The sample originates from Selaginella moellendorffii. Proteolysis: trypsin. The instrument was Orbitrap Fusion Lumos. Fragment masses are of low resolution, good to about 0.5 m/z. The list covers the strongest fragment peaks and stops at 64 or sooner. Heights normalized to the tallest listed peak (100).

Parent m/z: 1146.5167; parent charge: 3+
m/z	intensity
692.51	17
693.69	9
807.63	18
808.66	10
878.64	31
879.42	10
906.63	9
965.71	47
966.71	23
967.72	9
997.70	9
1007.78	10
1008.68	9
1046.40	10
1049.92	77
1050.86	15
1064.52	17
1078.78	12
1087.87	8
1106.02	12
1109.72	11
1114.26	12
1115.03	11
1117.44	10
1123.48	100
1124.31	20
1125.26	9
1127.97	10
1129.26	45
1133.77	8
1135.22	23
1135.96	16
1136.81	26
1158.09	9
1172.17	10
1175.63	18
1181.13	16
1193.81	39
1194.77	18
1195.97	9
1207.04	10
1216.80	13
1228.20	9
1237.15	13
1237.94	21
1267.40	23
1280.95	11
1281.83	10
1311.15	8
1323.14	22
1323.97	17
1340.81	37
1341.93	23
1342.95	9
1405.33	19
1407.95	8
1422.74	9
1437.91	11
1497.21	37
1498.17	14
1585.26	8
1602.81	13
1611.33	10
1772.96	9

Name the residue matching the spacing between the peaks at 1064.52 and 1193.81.
The separation is 129.29, consistent with glutamate (E) at residue mass 129.04.

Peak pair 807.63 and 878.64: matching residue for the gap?
Subtraction gives 71.01, which matches the residue mass of alanine (A) (71.04).

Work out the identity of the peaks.
692.51 y6+, 807.63 y7+ +D, 878.64 y8+ +A, 965.71 y9+ +S, 1078.78 y10+ +L, 1135.96 y11+ +G, 1049.92 y20++, 1123.48 y21++ +F, 906.63 b8+, 1007.78 b9+ +T, 1064.52 b10+ +G, 1193.81 b11+ +E, 1340.81 b12+ +F, 1437.91 b13+ +P, 1772.96 b16+ +GDY, 1237.15 b23++, 1280.95 b24++ +S, 1175.63 b11-H2O+, 693.69 y6+ iso1, 808.66 y7+ iso1, 966.71 y9+ iso1, 1194.77 b11+ iso1, 1341.93 b12+ iso1

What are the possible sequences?
SEQTPSYLTGEFPGDYGWDTAGLSADPETFAK (0.99)

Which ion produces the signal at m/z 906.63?
The ion observed at m/z 906.63 is b8+. It represents the first 8 residues (SEQTPSYL), charge 1+.